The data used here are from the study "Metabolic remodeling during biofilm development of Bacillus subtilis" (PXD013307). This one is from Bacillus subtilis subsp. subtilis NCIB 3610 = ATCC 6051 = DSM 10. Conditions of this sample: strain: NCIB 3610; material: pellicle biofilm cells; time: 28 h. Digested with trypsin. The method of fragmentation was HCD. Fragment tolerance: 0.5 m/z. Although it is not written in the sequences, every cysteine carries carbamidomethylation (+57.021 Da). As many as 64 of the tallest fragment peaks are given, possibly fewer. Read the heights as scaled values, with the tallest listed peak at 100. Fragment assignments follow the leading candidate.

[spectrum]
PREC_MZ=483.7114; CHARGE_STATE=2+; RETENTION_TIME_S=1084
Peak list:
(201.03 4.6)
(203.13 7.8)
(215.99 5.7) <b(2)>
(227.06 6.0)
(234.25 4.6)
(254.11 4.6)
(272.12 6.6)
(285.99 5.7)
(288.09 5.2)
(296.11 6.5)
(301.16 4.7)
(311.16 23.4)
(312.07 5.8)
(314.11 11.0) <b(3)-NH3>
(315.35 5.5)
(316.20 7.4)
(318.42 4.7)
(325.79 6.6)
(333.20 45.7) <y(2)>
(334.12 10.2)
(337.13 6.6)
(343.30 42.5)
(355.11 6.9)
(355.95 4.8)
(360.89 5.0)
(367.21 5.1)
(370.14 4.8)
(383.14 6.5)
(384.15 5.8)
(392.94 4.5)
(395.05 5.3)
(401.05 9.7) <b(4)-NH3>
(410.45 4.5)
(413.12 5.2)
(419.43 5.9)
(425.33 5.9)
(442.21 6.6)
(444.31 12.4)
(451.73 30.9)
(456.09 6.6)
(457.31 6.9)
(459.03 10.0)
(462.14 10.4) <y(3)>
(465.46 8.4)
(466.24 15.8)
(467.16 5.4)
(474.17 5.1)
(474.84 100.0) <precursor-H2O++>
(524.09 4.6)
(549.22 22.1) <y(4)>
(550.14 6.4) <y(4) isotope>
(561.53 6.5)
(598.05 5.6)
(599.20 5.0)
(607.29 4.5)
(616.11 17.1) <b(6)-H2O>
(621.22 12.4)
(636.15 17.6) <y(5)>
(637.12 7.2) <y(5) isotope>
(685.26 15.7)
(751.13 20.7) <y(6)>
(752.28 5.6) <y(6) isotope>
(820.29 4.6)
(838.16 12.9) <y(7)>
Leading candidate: QSDSSEWK (prob. 0.99)
PTMs: none; Chemical formula: C40H59N11O17; Calculated monoisotopic mass: 965.4090 Da; Precursor mass error: -0.8 ppm; Backbone bonds with an ion: 6 of 7; Protein match: Acetolactate synthase large subunit (ilvB, P37251); Neutral mass: 965.408 Da